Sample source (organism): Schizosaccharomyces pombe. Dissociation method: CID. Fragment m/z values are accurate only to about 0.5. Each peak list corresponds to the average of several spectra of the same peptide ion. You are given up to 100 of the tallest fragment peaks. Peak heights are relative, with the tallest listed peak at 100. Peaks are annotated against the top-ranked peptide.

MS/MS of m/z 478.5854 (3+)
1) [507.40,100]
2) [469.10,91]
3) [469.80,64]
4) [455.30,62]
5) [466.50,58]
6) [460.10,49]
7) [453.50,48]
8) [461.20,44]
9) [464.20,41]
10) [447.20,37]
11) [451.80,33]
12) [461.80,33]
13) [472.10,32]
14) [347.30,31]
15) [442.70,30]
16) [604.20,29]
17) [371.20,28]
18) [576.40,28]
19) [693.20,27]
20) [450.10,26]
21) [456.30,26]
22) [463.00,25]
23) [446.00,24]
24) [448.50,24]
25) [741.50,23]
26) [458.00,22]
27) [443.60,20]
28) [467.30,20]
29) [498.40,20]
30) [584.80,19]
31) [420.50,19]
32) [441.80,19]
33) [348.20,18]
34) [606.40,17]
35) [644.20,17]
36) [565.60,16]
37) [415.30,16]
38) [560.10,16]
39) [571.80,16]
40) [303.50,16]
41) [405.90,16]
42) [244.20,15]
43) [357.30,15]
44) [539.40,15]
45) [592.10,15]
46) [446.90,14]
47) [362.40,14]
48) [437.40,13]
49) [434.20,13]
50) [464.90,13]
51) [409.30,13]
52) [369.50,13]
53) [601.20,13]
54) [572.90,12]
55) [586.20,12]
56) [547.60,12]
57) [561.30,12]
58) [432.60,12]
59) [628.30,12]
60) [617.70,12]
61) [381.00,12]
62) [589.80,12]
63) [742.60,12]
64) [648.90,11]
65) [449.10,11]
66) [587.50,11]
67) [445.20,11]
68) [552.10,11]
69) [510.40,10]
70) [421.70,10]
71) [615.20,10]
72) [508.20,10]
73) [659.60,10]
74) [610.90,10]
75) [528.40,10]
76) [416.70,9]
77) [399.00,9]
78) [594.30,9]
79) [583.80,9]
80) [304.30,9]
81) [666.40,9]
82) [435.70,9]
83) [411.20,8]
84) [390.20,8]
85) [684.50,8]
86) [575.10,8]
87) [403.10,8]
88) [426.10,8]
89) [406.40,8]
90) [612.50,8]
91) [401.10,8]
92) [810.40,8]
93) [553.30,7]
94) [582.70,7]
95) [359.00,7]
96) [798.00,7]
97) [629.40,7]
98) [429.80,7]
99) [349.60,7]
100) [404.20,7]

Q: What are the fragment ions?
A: 244.20 -> b2, 347.30 -> y6²⁺, 371.20 -> b7²⁺, 447.20 -> y8²⁺, 450.10 -> y3, 464.20 -> b9²⁺, 507.40 -> y4, 508.20 -> y4 M+1, 606.40 -> y5, 628.30 -> b6, 693.20 -> y6, 741.50 -> b7, 742.60 -> b7 M+1, 810.40 -> b8-H2O

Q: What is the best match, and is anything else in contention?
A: DKPLSSISVGM(ox)QR, probability 0.99

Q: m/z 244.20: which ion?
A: Identity of m/z 244.20: b2 - the first 2 residues (DK), charge 1+.

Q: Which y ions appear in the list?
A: y3, y4, y5, y6 and y8.

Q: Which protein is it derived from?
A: Uncharacterized ABC transporter ATP-binding protein C323.04 (SPAC323.04, Q9UT95), residues 400 to 412.